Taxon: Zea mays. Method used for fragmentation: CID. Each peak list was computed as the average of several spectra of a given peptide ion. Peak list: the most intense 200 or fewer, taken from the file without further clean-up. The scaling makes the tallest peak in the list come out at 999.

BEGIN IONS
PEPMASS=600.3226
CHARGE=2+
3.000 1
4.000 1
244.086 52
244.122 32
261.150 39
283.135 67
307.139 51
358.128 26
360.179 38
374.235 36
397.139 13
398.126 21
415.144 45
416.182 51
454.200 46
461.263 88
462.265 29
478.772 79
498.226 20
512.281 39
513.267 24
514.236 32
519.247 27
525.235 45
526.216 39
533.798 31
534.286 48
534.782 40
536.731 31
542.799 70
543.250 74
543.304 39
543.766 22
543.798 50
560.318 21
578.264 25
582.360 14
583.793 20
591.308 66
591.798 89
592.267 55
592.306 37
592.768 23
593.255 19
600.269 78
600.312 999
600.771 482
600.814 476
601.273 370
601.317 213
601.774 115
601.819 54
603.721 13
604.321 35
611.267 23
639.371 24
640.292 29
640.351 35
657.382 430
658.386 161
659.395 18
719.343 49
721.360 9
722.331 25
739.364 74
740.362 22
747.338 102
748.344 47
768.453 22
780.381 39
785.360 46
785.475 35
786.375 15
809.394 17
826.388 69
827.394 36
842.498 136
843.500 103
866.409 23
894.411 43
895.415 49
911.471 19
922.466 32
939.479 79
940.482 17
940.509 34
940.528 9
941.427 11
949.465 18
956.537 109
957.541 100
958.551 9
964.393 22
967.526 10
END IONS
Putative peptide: DQNGKPVSLNK (99%)
Modifications: none; Formula: C50H86N16O18; Share of listed intensity explained: 66%; Bond coverage: 9 of 10; Residues whose order the peaks leave open: N10-K11
Ions assigned: 244.086 -> b2, 244.122 -> y2-NH3, 261.150 -> y2, 358.128 -> b3, 374.235 -> y3, 397.139 -> b4-H2O, 398.126 -> b4-NH3, 415.144 -> b4, 461.263 -> y4, 462.265 -> y4 13C, 478.772 -> y9^2+, 525.235 -> b5-H2O, 526.216 -> b5-NH3, 533.798 -> y10-H2O^2+, 534.286 -> y10-NH3^2+, 534.782 -> y10-NH3^2+ 13C, 542.799 -> y10^2+, 543.250 -> b5, 543.304 -> y10^2+ 13C, 543.798 -> y10^2+ 13C2, 560.318 -> y5, 591.308 -> precursor-H2O^2+, 591.798 -> precursor-NH3^2+, 592.306 -> precursor-NH3^2+ 13C, 600.312 -> precursor^2+, 600.814 -> precursor^2+ 13C, 601.317 -> precursor^2+ 13C2, 601.819 -> precursor^2+ 13C3, 639.371 -> y6-H2O, 640.292 -> b6, 640.351 -> y6-NH3, 657.382 -> y6, 658.386 -> y6 13C, 659.395 -> y6 13C2, 721.360 -> b7-H2O, 722.331 -> b7-NH3, 739.364 -> b7, 740.362 -> b7 13C, 768.453 -> y7-NH3, 785.475 -> y7, 826.388 -> b8, 827.394 -> b8 13C, 842.498 -> y8, 843.500 -> y8 13C, 911.471 -> a9, 922.466 -> b9-NH3, 939.479 -> b9, 940.482 -> b9 13C, 956.537 -> y9, 957.541 -> y9 13C, 958.551 -> y9 13C2